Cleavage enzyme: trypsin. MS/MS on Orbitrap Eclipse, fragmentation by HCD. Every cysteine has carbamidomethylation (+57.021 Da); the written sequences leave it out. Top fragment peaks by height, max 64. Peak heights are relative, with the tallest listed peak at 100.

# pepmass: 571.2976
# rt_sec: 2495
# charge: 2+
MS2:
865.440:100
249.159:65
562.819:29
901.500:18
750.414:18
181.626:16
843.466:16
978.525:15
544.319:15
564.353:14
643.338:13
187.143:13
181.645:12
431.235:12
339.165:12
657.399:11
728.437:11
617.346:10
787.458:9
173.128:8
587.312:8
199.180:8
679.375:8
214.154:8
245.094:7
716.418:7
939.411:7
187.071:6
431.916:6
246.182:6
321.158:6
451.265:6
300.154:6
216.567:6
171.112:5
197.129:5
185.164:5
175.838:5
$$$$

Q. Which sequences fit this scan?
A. YIDADLIYR (near certain)

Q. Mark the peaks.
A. 451.265 y3; 564.353 y4; 679.375 y5; 750.414 y6; 865.440 y7; 978.525 y8; 321.158 y2-17; 249.159 a2; 187.071 int(DA); 300.154 int(IDA)

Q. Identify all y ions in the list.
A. y3, y4, y5, y6, y7 and y8.